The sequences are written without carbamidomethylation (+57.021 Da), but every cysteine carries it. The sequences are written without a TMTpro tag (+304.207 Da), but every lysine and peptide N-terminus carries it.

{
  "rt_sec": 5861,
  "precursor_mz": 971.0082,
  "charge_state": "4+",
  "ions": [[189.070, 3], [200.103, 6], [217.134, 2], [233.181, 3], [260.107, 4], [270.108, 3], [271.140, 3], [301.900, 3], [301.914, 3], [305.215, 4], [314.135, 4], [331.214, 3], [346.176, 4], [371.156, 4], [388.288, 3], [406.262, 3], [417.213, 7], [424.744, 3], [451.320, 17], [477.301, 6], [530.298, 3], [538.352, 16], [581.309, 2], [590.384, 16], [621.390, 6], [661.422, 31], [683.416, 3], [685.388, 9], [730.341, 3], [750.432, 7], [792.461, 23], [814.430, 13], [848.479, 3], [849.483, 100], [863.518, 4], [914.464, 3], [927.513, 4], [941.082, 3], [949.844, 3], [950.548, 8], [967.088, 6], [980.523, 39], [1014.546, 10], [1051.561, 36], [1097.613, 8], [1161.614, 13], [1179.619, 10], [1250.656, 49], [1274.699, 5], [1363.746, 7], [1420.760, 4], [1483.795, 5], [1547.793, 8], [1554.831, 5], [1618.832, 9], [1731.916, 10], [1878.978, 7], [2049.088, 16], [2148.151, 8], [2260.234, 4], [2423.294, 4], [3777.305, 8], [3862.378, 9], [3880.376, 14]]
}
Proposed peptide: TAIAMGMAQALGPDTPFTAIAGSEIFSLEM(+15.99)SK
Confidence: secure
Next best: -
PTMs: oxidation on M30; Theoretical neutral mass: 3879.9958 Da; Backbone bonds with an ion: 23 of 31; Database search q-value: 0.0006; Neutral mass: 3880.004 Da
Peak identities: 189.070: int. MG, 200.103: int. AQ, 260.107: int. AMG, 270.108: int. GPD, 271.140: int. AQA, 305.215: whole tag, 314.135: int. PDT, 346.176: int. TPF, 371.156: int. GPDT, 406.262: b1, 417.213: int. PFTA, 451.320: y1, 477.301: b2, 530.298: int. PFTAI, 538.352: y2, 581.309: y7^2+, 590.384: b3, 621.390: y3-CH4SO, 661.422: b4, 685.388: y3, 750.432: y4-CH4SO, 792.461: b5, 814.430: y4, 849.483: b6, 863.518: y5-CH4SO, 927.513: y5, 950.548: y6-CH4SO, 980.523: b7, 1014.546: y6, 1051.561: b8, 1097.613: y7-CH4SO, 1161.614: y7, 1179.619: b9, 1250.656: b10, 1274.699: y8, 1363.746: b11, 1420.760: b12, 1483.795: y11-CH4SO, 1547.793: y11, 1554.831: y12-CH4SO, 1618.832: y12, 1731.916: y13

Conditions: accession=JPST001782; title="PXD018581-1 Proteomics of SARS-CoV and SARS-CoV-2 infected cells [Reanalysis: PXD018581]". Conditions of this sample: organism: Homo sapiens; strain: H1299; material: cells. Cleavage enzyme: trypsin. The instrument in this experiment was Q Exactive HF-X.